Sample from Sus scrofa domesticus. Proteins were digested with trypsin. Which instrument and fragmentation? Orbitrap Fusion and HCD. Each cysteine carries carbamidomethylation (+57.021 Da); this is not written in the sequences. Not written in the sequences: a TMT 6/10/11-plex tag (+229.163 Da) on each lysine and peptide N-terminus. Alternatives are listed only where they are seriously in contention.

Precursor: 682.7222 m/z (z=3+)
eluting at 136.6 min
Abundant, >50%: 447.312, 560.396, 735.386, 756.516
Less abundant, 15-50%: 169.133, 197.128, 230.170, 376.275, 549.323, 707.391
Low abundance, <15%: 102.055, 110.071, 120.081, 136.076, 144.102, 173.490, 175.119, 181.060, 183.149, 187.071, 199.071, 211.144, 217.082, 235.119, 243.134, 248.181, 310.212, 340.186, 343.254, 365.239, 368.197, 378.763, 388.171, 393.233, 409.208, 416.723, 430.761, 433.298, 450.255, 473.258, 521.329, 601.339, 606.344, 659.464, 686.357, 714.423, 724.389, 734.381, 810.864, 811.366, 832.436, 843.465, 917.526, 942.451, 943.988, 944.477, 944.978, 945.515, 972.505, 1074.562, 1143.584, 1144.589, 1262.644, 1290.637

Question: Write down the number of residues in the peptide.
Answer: 15 residues in total.

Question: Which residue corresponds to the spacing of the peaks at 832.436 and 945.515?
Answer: Difference 113.079, in line with leucine or isoleucine (L/I) (residue mass 113.084).

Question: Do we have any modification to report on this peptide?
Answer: None.

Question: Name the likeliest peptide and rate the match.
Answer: YGVGEPLESEPVIAK (prob. 99%)

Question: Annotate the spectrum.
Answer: 102.055 immonium E | 136.076 immonium Y | 169.133 PV-CO internal | 183.149 PL-CO internal | 187.071 GE internal | 197.128 PV internal | 199.071 ES-H2O internal | 211.144 PL internal | 217.082 ES internal | 230.170 whole tag | 243.134 LE internal | 310.212 PVI internal | 340.186 EPL internal | 365.239 a1+ | 376.275 y1+ | 378.763 y5++ | 393.233 b1+ | 447.312 y2+ | 450.255 b2+ | 521.329 a3+ | 549.323 b3+ | 560.396 y3+ | 606.344 b4+ | 659.464 y4+ | 707.391 a5+ | 735.386 b5+ | 756.516 y5+ | 832.436 b6+ | 917.526 a7+ | 945.515 b7+ | 1074.562 b8+ | 1143.584 b9-H2O+ | 1144.589 b9-H2O+ M+1 | 1262.644 a10+ | 1290.637 b10+

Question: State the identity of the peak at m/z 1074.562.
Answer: The ion observed at m/z 1074.562 is b8+. It represents the first 8 residues (YGVGEPLE), charge 1+.

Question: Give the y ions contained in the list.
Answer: y1, y2, y3, y4 and y5.

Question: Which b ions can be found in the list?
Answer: b1, b2, b3, b4, b5, b6, b7, b8 and b10.

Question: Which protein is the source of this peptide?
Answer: Titin (A0A480SN35), residues 17492 to 17506 (shared; other genes: 19).